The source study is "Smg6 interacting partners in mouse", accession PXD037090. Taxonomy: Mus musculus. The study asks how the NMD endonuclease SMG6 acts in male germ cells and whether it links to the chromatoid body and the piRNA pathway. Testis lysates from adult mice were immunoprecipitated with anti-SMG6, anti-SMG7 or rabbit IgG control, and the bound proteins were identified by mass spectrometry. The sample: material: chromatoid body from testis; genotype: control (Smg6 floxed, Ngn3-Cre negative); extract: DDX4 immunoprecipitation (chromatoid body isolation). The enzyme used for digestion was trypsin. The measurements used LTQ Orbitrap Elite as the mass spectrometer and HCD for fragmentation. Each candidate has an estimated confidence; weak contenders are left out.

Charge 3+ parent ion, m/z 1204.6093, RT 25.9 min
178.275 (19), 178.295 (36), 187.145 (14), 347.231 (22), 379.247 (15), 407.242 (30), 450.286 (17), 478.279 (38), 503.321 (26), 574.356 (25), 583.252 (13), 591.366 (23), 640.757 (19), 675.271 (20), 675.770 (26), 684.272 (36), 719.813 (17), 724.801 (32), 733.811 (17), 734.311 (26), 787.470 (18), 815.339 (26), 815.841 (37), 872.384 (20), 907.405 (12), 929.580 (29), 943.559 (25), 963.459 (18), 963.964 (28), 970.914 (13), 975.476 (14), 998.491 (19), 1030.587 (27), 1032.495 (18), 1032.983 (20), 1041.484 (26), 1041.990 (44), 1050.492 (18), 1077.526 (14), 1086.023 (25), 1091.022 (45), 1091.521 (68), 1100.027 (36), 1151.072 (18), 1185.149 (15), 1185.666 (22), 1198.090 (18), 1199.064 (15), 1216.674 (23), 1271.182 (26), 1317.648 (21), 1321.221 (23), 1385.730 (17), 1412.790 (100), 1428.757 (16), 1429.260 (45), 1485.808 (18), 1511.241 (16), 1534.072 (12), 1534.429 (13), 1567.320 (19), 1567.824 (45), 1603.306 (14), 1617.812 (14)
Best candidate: LGVHALSC[Carbamidomethyl]HGWVLGEHGDSSVPVWSGVNVAGVSLK as its M+1 isotope
Conf.: probable
Alternatives: none
Intensity explained: 47% | Bonds covered: 16 of 34 | From protein: L-lactate dehydrogenase A chain (Ldha, P06151) | Position in protein: 178-212 | Order taken from the database: L1-H4, S7-H9, W11-V12, L13-D18, P22-V23, G26-V27, N28-V29, G31-V32, S33-K35
Labelled peaks:
347.231 y3
503.321 y5
574.356 y6
787.470 y8
943.559 y10
1030.587 y11
1216.674 y12
1412.790 y14
407.242 b4
478.279 b5
591.366 b6
975.476 b9
1032.495 b10
1317.648 b12
963.459 b18²⁺
1050.492 b20²⁺
1100.027 b21²⁺
1198.090 b23²⁺
1041.484 b20-H2O²⁺
1091.022 b21-H2O²⁺
379.247 a4
450.286 a5
963.964 b18²⁺+i
1041.990 b20-H2O²⁺+i
1091.521 b21-H2O²⁺+i